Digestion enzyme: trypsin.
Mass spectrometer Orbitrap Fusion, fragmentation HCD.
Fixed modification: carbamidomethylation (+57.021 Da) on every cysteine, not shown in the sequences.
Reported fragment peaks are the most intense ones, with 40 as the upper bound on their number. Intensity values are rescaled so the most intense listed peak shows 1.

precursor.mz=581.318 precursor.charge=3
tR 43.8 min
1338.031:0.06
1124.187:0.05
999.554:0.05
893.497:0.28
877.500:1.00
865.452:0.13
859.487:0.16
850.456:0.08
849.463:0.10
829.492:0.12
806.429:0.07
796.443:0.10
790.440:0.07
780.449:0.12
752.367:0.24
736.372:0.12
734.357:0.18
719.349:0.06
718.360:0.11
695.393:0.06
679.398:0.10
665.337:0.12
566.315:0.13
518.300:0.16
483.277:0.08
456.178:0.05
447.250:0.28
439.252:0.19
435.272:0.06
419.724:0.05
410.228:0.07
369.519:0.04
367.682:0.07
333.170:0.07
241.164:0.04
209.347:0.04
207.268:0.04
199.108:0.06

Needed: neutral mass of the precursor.
1740.932 Da, found by subtracting 1.00728 from the m/z and multiplying the difference by 3.

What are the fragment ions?
199.11,PT internal
333.17,b5++
367.68,b6-H2O++
435.27,y3
439.25,y7++
518.30,b4
566.32,y4
665.34,b5
679.40,y5
734.36,b6-H2O
752.37,b6
780.45,y6
859.49,y7-H2O
865.45,b7
877.50,y7
999.55,b9-CH4SO

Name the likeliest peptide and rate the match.
KFEIM[Oxidation]SIPTLMLFR, probability 99%

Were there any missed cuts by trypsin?
1, namely after K1.

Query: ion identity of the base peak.
The peak at m/z 877.500 is assigned to y7, which represents the last 7 residues (PTLMLFR), charge 1+.

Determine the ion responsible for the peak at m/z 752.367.
The ion b6 accounts for m/z 752.367: the first 6 residues (KFEIMS), charge 1+.

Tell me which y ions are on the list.
y3, y4, y5, y6 and y7.